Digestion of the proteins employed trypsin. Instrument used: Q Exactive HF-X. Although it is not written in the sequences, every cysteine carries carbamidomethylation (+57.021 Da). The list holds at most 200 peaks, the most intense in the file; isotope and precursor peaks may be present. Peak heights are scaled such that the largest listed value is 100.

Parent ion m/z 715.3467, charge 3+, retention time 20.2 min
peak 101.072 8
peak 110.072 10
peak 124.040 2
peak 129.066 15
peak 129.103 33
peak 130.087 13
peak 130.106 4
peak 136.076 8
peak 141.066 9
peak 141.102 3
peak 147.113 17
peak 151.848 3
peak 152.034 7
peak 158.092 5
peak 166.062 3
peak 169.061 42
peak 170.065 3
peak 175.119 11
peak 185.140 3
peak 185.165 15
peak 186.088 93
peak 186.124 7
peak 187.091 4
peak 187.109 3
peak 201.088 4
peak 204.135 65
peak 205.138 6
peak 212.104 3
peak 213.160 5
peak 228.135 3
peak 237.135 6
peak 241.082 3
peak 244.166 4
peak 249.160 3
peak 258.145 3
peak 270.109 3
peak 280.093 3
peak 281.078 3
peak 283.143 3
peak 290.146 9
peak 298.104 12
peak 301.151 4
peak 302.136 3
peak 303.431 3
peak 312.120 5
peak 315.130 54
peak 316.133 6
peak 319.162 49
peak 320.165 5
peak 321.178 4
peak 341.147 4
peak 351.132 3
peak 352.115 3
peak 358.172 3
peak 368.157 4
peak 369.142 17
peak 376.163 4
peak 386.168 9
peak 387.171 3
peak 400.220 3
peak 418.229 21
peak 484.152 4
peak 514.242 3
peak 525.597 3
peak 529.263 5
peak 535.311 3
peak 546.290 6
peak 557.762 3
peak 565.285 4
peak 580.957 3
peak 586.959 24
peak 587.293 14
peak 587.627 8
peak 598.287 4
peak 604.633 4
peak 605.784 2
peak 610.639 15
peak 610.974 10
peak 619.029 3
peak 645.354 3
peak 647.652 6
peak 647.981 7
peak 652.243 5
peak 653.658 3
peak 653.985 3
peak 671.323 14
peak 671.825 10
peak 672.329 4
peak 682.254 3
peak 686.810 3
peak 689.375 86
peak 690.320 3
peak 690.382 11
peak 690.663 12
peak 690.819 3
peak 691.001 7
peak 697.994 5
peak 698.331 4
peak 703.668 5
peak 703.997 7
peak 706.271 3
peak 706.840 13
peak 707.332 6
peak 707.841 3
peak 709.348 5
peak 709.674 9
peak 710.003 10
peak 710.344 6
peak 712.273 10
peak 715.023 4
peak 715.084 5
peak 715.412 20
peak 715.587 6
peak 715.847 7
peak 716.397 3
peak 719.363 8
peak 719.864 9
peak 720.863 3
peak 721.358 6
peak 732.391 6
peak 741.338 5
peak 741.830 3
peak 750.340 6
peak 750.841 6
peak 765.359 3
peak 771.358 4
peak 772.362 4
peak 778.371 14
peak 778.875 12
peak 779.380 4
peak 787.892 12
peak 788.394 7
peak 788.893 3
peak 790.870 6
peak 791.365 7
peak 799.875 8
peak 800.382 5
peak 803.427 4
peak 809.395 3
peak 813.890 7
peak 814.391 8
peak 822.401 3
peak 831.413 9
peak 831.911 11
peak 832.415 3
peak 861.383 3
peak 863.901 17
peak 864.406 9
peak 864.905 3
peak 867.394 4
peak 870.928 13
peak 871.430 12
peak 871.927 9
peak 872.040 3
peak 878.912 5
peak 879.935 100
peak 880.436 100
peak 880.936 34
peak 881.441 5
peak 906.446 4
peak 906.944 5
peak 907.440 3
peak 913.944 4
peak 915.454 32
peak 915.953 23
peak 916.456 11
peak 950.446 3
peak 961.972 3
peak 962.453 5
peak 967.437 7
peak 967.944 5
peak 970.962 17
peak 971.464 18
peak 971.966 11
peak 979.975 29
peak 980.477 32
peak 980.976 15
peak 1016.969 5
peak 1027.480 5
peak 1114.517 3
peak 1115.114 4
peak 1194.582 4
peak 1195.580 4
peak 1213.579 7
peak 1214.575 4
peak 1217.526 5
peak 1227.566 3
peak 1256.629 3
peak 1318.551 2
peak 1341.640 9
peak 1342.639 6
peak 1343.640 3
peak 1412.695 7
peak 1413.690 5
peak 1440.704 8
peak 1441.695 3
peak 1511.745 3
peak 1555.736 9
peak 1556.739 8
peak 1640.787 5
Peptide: GQEAPSHSRPYMASVQVN(deam)GK (confident)
Calculated mass: 2143.0117 Da
Precursor mass error: +3.1 ppm
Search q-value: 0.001
Measured neutral mass: 2143.018 Da
Order taken from the database: G1-Q2, S8-R9, P10-Y11
Assignments: 879.935 -> y16 2+, 880.436 -> y16 2+ M+1, 186.088 -> b2, 204.135 -> y2, 315.130 -> b3, 319.162 -> y3, 169.061 -> b2-NH3, 880.936 -> y16 2+ M+2, 129.103 -> y1-H2O, 915.454 -> y17 2+, 980.477 -> y18 2+ M+1, 979.975 -> y18 2+, 915.953 -> y17 2+ M+1, 418.229 -> y4, 147.113 -> y1, 369.142 -> b4-NH3, 863.901 -> b16 2+, 610.639 -> y17 3+, 980.976 -> y18 2+ M+2, 870.928 -> y16-H2O 2+, 130.087 -> y1-NH3, 298.104 -> b3-NH3, 787.892 -> y14 2+, 871.430 -> y16-H2O 2+ M+1, 916.456 -> y17 2+ M+2, 831.911 -> y15 2+ M+1, 610.974 -> y17 3+ M+1, 110.072 -> immonium H, 710.003 -> prec-NH3 3+ M+1, 831.413 -> y15 2+, 709.674 -> prec-NH3 3+, 864.406 -> b16 2+ M+1, 871.927 -> y16-H2O 2+ M+2, 719.864 -> y13 2+ M+1, 386.168 -> b4, 101.072 -> immonium Q, 719.363 -> y13 2+, 799.875 -> b15 2+, 136.076 -> immonium Y, 788.394 -> y14 2+ M+1, 186.124 -> y2-H2O, 791.365 -> b15-NH3 2+, 710.344 -> prec-NH3 3+ M+2, 750.841 -> b14 2+ M+1, 732.391 -> y7, 316.133 -> b3 M+1, 750.340 -> b14 2+, 205.138 -> y2 M+1, 790.870 -> b15-H2O 2+, 546.290 -> y5, 158.092 -> a2, 881.441 -> y16 2+ M+3, 906.944 -> y17-H2O 2+ M+1, 320.165 -> y3 M+1, 741.338 -> b14-H2O 2+, 800.382 -> b15 2+ M+1, 709.348 -> prec-H2O 3+, 529.263 -> y5-NH3, 565.285 -> int. PSHSR, 803.427 -> y8, 1194.582 -> y11, 301.151 -> y3-H2O, 130.106 -> y1-H2O M+1, 906.446 -> y17-H2O 2+, 201.088 -> int. EA, 187.091 -> b2 M+1, 1195.580 -> y11 M+1, 368.157 -> b4-H2O, 822.401 -> y15-H2O 2+, 228.135 -> int. VQ, 400.220 -> y4-H2O, 741.830 -> b14-NH3 2+, 170.065 -> b2-NH3 M+1, 187.109 -> y2-NH3, 907.440 -> y17-H2O 2+ M+2, 832.415 -> y15 2+ M+2, 950.446 -> b9, 258.145 -> int. ASV, 788.893 -> y14 2+ M+2, 358.172 -> a4, 387.171 -> b4 M+1, 645.354 -> y6, 864.905 -> b16 2+ M+2, 302.136 -> y3-NH3, 605.784 -> b11 2+